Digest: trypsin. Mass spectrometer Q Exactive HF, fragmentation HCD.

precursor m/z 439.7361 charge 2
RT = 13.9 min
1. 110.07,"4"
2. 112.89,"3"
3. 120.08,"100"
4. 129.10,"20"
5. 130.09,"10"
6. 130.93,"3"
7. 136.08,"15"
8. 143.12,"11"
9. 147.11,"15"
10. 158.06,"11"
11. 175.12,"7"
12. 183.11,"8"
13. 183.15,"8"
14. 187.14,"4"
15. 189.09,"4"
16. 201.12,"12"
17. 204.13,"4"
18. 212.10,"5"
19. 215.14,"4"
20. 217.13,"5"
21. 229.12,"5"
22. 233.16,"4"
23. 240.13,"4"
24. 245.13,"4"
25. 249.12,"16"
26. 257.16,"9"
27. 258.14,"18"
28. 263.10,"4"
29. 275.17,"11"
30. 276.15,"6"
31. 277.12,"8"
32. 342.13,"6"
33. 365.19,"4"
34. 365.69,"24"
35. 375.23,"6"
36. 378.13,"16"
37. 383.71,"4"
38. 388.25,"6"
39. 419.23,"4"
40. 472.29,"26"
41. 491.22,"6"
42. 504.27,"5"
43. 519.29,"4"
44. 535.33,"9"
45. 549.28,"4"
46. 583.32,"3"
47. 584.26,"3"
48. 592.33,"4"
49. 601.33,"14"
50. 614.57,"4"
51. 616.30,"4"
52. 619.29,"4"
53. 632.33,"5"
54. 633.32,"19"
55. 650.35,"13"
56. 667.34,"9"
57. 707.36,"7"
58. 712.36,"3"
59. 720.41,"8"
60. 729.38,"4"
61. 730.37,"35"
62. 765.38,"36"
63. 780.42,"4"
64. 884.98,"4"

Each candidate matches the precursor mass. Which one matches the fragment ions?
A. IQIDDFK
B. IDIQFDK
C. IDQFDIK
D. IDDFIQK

D fits best. Matched b and y ions by option: 2 for A, 4 for B, 4 for C and 8 for D.

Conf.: secure, 99%
Annotation:
147.11  y1 +K
275.17  y2 +Q
388.25  y3 +I
535.33  y4 +F
650.35  y5 +D
765.38  y6 +D
229.12  b2 +ID
491.22  b4 +DF
129.10  y1-18
130.09  y1-17
257.16  y2-18
258.14  y2-17
633.32  y5-17
201.12  a2
263.10  internal DF
378.13  internal DDF
120.08  imm. F